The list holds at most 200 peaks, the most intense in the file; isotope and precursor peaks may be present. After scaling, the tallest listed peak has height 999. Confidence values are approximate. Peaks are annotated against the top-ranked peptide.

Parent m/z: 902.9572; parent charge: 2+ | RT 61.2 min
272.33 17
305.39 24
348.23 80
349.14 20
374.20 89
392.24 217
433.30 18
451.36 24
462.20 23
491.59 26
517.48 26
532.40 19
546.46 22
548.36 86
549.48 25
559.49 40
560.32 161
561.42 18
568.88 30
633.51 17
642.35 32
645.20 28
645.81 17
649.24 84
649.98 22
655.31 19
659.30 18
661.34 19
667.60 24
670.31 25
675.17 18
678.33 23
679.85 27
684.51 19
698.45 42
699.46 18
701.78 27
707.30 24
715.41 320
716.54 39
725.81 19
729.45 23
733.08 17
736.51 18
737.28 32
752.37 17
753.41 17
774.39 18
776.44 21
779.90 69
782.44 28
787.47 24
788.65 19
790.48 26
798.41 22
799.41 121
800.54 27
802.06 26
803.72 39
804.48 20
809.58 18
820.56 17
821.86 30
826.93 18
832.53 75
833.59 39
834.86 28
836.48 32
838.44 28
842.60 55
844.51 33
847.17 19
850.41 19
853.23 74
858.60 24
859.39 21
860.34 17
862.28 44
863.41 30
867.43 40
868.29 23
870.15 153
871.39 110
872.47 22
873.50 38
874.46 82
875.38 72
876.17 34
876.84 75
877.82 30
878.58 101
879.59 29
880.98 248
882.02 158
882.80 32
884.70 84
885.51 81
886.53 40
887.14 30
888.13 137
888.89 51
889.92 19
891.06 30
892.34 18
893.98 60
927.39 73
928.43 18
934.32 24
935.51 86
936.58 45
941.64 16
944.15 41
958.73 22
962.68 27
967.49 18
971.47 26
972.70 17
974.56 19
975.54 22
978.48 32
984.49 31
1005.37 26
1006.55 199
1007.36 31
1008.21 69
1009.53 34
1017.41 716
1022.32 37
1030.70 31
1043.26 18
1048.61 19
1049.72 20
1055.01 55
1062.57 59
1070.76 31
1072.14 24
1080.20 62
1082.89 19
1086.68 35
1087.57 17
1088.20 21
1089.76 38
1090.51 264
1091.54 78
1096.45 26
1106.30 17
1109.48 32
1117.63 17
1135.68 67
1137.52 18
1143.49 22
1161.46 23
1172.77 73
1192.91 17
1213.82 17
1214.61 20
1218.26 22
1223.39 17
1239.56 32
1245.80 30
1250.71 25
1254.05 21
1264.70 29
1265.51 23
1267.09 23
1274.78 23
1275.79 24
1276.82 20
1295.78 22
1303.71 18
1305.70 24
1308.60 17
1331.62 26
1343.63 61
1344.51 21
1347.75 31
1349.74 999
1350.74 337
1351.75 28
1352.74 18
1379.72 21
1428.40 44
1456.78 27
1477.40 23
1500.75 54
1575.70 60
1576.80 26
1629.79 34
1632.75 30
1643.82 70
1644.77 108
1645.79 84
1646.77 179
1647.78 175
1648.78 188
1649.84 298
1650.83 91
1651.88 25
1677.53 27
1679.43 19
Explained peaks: [(1349.74, "y13"), (1350.74, "y13 M+1"), (715.41, "y7"), (1090.51, "b7"), (1006.55, "y10"), (799.41, "b4"), (878.58, "y8"), (935.51, "y9"), (1091.54, "b7 M+1"), (927.39, "b6"), (1135.68, "y11"), (1343.63, "b10"), (936.58, "y9 M+1"), (698.45, "y7-17"), (716.54, "y7 M+1"), (642.35, "a3"), (1007.36, "y10 M+1"), (879.59, "y8 M+1"), (1456.78, "b11"), (800.54, "b4 M+1"), (670.31, "b3"), (462.20, "y4"), (1344.51, "b10 M+1"), (928.43, "b6 M+1"), (699.46, "y7-17 M+1")]
Likeliest peptide: [TMTpro]-C[Trioxidation]TIEAGYPGVLSSR
Confidence: 90%
Not ruled out: none found
Modified residues: a TMTpro tag on the N-terminus and trioxidation on C1 | Elemental formula: C70[13C]7H126N18[15N]2O27S | Explained intensity: 28% | Backbone bonds with an ion: 8 of 13 | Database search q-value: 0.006 | Protein's organism: Homo sapiens | Observed mass: 1803.900 Da | Order not fixed by the main ion series: T2-I3, P8-V10, S12-R14

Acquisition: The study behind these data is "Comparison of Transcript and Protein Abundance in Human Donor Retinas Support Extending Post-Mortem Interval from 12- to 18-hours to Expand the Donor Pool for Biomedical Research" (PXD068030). Species: Homo sapiens. Sample details: material: retina (macular punch inferior to fovea); mixed in multiplex: post-mortem interval 12 h and 18 h, 7 donors; fraction: high pH fraction 21% acetonitrile. Protease: trypsin. The instrument was Orbitrap Eclipse, and the fragmentation method was CID. Fragments were measured at unit resolution, so match them within 0.5 m/z.